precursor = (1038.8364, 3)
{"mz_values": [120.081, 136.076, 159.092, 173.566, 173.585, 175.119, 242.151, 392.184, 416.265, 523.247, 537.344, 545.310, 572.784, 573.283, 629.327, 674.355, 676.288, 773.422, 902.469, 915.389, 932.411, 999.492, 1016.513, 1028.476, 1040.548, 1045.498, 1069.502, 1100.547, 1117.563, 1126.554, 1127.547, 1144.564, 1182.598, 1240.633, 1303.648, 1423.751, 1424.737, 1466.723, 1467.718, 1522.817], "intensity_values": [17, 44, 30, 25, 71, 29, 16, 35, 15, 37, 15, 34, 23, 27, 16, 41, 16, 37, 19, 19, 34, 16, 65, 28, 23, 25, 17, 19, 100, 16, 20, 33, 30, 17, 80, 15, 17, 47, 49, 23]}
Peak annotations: 175.119 -> y1 +R; 416.265 -> y3 +QL; 545.310 -> y4 +E; 674.355 -> y5 +E; 773.422 -> y6 +V; 902.469 -> y7 +E; 1016.513 -> y8 +N; 1117.563 -> y9 +T; 1303.648 -> y10 +W; 1466.723 -> y11 +Y; 676.288 -> b6; 932.411 -> b8 +QQ; 1045.498 -> b9 +L; 1144.564 -> b10 +V; 999.492 -> y8-NH3; 1100.547 -> y9-NH3; 915.389 -> b8-NH3; 1028.476 -> b9-NH3; 1126.554 -> b10-H2O; 1127.547 -> b10-NH3; 1240.633 -> b11-NH3; 242.151 -> int(LQ); 392.184 -> int(LYD); 136.076 -> immonium Y; 159.092 -> immonium W; 1467.718 -> y11 iso1
Ranking:
1) QPSC(mmts)TLQQLVLYDIYWTNEVEEQLR | near certain, 99%
Modifications: methylthio (MMTS) blocking on C4; Molecular formula: C138H212N34O44S2; Calculated monoisotopic mass: 3113.4838 Da; Error: +1.1 ppm; Intensity explained: 71%; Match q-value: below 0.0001; Taxon: Mus musculus; Observed mass: 3113.487 Da; Order not fixed by the main ion series: Q1-L6, L11-I14, Q23-L24

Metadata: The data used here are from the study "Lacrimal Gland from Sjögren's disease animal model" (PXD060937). Species of origin: Mus musculus. Experimental condition: material: lacrimal gland; strain: NOR/LtJ (NOD-derived); health: Sjögren's disease model (dry eye); time: 38 weeks of age; extract: urea lysate, S-Trap tryptic digest. Proteolysis was carried out with trypsin. Instrument: Orbitrap Fusion ETD, HCD.